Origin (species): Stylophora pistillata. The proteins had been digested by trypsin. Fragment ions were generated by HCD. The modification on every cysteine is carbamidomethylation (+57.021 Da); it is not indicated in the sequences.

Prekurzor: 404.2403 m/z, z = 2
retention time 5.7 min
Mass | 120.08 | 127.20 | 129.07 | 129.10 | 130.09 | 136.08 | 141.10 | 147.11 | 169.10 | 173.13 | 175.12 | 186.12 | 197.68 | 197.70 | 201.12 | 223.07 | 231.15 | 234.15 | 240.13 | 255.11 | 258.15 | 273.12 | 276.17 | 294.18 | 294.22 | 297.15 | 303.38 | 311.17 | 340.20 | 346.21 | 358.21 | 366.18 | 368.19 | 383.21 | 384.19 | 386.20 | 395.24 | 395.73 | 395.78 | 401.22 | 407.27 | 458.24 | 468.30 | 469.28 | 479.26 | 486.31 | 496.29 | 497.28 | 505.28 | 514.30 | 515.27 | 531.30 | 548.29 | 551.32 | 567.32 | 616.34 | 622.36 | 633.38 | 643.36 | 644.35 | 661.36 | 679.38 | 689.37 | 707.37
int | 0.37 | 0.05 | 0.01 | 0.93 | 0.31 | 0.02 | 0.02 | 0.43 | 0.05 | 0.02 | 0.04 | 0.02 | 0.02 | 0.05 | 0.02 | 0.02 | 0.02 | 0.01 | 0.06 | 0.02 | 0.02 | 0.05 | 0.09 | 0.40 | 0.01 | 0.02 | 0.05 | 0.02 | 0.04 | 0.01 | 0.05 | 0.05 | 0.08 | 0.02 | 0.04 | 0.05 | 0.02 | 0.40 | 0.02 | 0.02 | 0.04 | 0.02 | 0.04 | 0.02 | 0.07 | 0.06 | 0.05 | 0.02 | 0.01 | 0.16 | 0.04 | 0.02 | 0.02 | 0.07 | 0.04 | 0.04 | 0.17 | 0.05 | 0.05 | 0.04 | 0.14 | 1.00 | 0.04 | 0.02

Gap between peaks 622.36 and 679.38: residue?
Gap of 57.02 observed, consistent with residue mass 57.02 for glycine (G).

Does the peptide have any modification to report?
No.

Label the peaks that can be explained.
* 147.11 = y1
* 294.18 = y2
* 407.27 = y3
* 551.32 = y5
* 622.36 = y6
* 679.38 = y7
* 186.12 = b2
* 401.22 = b5
* 514.30 = b6
* 661.36 = b7
* 129.10 = y1-H2O
* 130.09 = y1-NH3
* 276.17 = y2-H2O
* 169.10 = b2-NH3
* 240.13 = b3-NH3
* 297.15 = b4-NH3
* 383.21 = b5-H2O
* 384.19 = b5-NH3
* 496.29 = b6-H2O
* 497.28 = b6-NH3
* 643.36 = b7-H2O
* 644.35 = b7-NH3
* 486.31 = a6
* 395.24 = prec-H2O^2
* 395.73 = prec-NH3^2
* 129.07 = internal GA
* 173.13 = internal SI-CO
* 201.12 = internal SI
* 258.15 = internal GSI
* 273.12 = internal GAGS
* 120.08 = imm(F)

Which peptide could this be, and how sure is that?
KGAGSIFK (0.99)

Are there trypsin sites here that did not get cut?
1 altogether: after K1.

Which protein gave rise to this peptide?
Large ribosomal subunit protein uL2 (RpL8, A0A2B4SE35), residues 10 to 17.